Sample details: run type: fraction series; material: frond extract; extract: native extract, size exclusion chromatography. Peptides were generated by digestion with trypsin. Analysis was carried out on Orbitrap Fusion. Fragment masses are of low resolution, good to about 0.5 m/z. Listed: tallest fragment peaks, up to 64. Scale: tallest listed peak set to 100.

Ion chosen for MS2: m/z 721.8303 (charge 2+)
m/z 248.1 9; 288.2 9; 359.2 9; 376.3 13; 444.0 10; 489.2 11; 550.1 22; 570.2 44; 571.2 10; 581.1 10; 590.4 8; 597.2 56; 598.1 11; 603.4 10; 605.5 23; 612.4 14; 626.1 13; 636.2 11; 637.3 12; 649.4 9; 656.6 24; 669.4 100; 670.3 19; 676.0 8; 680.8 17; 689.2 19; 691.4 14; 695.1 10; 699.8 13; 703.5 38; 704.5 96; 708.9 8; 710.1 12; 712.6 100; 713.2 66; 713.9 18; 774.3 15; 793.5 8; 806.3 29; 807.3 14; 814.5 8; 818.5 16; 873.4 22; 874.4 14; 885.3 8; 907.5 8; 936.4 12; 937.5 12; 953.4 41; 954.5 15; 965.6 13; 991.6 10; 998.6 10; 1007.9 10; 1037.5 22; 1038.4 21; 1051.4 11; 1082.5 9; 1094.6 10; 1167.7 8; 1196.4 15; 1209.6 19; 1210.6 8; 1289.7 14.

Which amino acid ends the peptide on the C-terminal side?
Arginine [R].

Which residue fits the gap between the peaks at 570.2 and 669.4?
The match is valine (V): gap 99.2, residue mass 99.1.

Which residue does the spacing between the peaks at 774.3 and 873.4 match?
The distance between the peaks is 99.1, which fits the residue mass of valine (V), 99.1.

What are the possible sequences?
1. MTQEFHVYMTR	almost certain

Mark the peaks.
712.6 = precursor-H2O++; 669.4 = y5; 570.2 = y4; 953.4 = y7; 806.3 = y6; 873.4 = b7; 670.3 = y5 isotope; 954.5 = y7 isotope; 774.3 = b6; 807.3 = y6 isotope; 874.4 = b7 isotope; 637.3 = b5; 936.4 = y7-NH3; 571.2 = y4 isotope; 1082.5 = y8; 1210.6 = y9

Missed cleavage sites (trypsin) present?
Count: 0.

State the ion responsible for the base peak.
m/z 712.6, ion precursor-H2O++, the whole peptide after loss of water.